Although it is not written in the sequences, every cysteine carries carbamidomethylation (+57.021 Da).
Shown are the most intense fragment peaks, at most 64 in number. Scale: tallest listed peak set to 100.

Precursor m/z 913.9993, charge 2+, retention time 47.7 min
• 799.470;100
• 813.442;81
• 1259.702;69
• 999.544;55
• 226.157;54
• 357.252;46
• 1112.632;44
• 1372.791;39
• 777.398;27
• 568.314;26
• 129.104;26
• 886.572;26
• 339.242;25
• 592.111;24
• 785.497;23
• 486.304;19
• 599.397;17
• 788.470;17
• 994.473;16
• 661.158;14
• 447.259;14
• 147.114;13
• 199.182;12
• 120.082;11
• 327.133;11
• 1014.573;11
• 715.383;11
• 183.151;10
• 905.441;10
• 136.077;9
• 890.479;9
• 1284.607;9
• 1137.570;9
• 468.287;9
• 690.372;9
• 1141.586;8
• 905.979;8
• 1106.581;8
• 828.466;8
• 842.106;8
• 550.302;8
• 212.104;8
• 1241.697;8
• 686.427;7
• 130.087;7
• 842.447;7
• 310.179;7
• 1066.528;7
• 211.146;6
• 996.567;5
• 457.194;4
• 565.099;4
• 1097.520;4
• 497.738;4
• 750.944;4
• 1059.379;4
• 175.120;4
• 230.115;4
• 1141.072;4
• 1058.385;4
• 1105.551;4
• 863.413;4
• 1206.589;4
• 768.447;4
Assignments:
immonium F 120.082
y1-H2O 129.104
y1-NH3 130.087
y1 147.114
int PL-CO 183.151
int PL 211.146
y3-H2O 339.242
y3 357.252
int PTEE 457.194
y4-H2O 468.287
y4 486.304
b5 715.383
y13++ 750.944
y7 813.442
b6 828.466
b8-H2O 996.567
y9 999.544
b8 1014.573
y10 1112.632
y11-H2O 1241.697
y11 1259.702
y12 1372.791
Candidate: (ac)-FHKLFLSVPTEEPLK, probability 0.90
PTMs: acetylation on the N-terminus; Theoretical neutral mass: 1825.9978 Da; Precursor mass error: -7.5 ppm; Order not fixed by the main ion series: F1-H2, S7-V8, P9-E11, P13-L14

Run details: Species: Homo sapiens. Acquired with HCD fragmentation.